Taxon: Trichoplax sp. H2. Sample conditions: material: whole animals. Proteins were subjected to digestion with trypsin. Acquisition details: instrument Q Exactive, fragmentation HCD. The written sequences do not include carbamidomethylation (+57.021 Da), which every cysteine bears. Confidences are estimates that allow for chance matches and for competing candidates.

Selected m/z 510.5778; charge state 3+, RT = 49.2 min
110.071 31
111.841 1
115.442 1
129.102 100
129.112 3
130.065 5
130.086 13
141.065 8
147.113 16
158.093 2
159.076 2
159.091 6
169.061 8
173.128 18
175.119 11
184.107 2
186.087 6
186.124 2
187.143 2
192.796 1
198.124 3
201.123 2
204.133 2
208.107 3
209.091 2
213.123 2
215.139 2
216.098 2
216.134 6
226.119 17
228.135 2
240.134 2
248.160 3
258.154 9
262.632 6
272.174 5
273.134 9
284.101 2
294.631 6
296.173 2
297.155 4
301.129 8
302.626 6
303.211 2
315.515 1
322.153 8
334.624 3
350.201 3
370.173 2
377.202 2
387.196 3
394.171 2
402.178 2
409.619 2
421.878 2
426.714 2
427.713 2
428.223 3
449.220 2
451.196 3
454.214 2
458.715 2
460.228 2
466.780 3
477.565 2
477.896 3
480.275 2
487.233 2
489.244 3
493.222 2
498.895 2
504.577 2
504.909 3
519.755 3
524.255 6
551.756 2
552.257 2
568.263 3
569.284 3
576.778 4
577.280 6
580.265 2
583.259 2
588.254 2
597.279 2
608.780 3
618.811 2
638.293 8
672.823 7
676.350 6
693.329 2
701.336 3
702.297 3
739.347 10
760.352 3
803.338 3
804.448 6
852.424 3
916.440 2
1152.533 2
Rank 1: ANKNWLTNHEM(ox)R, probable
Modifications: oxidation on M11; Molecular formula: C64H100N22O20S; Calculated monoisotopic mass: 1528.7205 Da; Share of listed intensity explained: 34%; Cleavages seen: 10 of 11; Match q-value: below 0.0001; Protein match: Aminopeptidase (TRIADDRAFT_63531, B3RHX6); Protein positions: 970-981; Measured neutral mass: 1528.712 Da
Peak labels: 175.12 [y1], 322.15 [y2], 451.20 [y3], 588.25 [y4], 294.63 [y4^2], 702.30 [y5], 803.34 [y6], 402.18 [y6^2], 916.44 [y7], 458.72 [y7^2], 551.76 [y8^2], 608.78 [y9^2], 672.82 [y10^2], 186.09 [b2], 428.22 [b4], 258.15 [y2-CH4SO], 387.20 [y3-CH4SO], 524.26 [y4-CH4SO], 262.63 [y4-CH4SO^2], 739.35 [y6-CH4SO], 852.42 [y7-CH4SO], 519.76 [y8-CH4SO^2], 576.78 [y9-CH4SO^2], 169.06 [b2-NH3], 296.17 [b3-H2O], 297.16 [b3-NH3], 597.28 [b5-NH3], 158.09 [a2], 489.24 [precursor-CH4SO^3], 504.58 [precursor-H2O^3], 504.91 [precursor-NH3^3], 110.07 [Imm-H], 129.11 [Imm-R], 159.09 [Imm-W], 552.26 [y8^2+i]